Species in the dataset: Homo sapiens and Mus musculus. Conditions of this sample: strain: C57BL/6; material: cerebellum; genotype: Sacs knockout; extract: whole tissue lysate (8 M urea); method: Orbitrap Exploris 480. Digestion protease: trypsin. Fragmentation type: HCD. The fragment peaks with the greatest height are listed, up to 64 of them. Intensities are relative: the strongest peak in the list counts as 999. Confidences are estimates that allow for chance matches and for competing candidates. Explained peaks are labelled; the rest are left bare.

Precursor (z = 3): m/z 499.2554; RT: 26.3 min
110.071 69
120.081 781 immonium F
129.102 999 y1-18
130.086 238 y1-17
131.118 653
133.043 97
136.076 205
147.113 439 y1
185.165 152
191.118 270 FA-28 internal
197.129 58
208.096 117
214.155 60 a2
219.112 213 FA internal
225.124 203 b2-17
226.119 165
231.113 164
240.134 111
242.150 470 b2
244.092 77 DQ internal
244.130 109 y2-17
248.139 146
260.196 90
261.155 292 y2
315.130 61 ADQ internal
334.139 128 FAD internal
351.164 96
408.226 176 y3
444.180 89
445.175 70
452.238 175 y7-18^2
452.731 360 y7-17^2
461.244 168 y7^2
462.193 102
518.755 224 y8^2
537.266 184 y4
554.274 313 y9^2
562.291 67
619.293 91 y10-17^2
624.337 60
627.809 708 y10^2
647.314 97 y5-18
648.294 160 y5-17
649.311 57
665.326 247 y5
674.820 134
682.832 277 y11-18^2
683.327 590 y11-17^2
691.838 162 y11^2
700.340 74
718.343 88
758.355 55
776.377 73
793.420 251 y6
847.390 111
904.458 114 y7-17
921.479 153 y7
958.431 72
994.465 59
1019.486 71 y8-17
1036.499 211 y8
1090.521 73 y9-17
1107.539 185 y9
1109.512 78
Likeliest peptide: IQFADQKQEFNK
Confidence: 0.99
Modified residues: none
Elemental formula: C67H102N18O21
Monoisotopic mass: 1494.7467 Da
Precursor mass error: -1.6 ppm
Explained intensity: 74%
Bond coverage: 11 of 11
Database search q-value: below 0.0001
Order not fixed by the main ion series: none